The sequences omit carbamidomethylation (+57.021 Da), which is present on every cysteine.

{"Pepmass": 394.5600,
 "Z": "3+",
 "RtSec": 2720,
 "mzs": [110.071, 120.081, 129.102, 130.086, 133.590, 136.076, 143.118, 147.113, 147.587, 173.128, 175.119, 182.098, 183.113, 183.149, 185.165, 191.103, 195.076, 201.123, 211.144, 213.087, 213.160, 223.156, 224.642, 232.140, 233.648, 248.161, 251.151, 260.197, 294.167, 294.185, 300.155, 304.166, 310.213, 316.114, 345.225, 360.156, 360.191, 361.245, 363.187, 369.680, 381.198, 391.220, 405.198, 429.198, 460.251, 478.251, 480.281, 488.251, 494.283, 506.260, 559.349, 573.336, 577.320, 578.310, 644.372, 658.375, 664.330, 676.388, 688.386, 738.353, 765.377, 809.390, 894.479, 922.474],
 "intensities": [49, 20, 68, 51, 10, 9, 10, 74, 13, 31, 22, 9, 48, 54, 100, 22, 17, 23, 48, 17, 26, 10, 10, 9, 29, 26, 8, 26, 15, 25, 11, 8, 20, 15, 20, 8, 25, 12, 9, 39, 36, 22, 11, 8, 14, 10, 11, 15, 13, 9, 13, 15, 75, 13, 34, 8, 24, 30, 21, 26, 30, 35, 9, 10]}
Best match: RHSLEDAIIK
Match confidence: 99%
Formula: C51H88N16O16
Monoisotopic mass: 1180.6564 Da
Mass error: +1.5 ppm
Share of listed intensity explained: 38%
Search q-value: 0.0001
Protein: Amidophosphoribosyltransferase (purF, A0A857DGT2)
Position in protein: 152-161
Species: Dehalobacter restrictus
Observed mass: 1180.658 Da
Stretches of unproven order: R1-H2
Fragment matches:
147.113  y1
260.197  y2
559.349  y5
688.386  y6
294.167  b2
147.587  b2++
381.198  b3
191.103  b3++
494.283  b4
738.353  b6
369.680  b6++
809.390  b7
405.198  b7++
922.474  b8
129.102  y1-H2O
130.086  y1-NH3
363.187  b3-H2O
182.098  b3-H2O++
894.479  a8
300.155  internal-DAI
316.114  internal-EDA
429.198  internal-LEDA
110.071  imm. H

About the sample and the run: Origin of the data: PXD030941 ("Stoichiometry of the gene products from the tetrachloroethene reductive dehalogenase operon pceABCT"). The sample was taken from Dehalobacter restrictus. Proteolysis: trypsin. The peptide ions were fragmented by HCD; the mass spectrometer was Orbitrap Exploris 480.